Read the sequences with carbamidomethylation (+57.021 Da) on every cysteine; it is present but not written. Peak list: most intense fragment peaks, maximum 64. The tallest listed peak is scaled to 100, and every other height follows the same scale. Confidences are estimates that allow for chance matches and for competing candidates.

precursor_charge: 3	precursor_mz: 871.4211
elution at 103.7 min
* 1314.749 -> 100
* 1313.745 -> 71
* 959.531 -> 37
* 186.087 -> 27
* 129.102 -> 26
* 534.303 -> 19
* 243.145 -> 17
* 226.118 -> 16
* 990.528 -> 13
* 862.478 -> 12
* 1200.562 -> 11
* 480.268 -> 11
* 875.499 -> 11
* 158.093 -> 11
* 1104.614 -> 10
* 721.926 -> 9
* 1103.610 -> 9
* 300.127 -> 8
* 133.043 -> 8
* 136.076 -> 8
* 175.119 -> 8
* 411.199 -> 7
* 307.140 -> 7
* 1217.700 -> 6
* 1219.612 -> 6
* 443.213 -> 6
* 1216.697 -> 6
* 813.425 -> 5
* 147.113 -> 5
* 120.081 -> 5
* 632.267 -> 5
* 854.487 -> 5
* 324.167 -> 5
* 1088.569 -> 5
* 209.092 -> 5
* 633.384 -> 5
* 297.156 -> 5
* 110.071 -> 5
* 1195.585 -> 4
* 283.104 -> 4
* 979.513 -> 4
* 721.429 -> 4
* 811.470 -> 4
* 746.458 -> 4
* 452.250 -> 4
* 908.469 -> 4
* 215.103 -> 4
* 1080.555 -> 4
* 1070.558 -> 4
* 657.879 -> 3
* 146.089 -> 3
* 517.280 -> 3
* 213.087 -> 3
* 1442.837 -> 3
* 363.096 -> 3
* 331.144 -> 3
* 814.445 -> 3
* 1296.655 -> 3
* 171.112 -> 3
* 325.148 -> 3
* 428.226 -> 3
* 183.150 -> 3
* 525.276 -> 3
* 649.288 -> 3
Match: LGCSDVINYSGNLMEPPFQSQKK
Match probability: 0.90
Modified residues: only the fixed ones | Intensity explained: 22% | Bonds covered: 8 of 22 | Protein match: Thioredoxin domain-containing protein 9 (Txndc9, Q9CQ79) | Protein positions: 179-201 | Organism: Mus musculus | Neutral mass: 2611.241 Da | Order not shown by the fragments: L1-G2, S4-V6, I7-L13, P17-K22
Fragment assignments:
ion	m/z
y8	959.53
y1-H2O	129.10
y7	862.48
y8 2+	480.27
imm C(cam)	133.04
imm Y	136.08
y10	1219.61
y1	147.11
imm F	120.08
b6	632.27
y9	1088.57
y9-H2O	1070.56
b3	331.14
b2	171.11

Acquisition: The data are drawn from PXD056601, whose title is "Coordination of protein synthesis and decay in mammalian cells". This one is from Mus musculus. The digest was prepared with trypsin. Instrument: Orbitrap Exploris 480, HCD.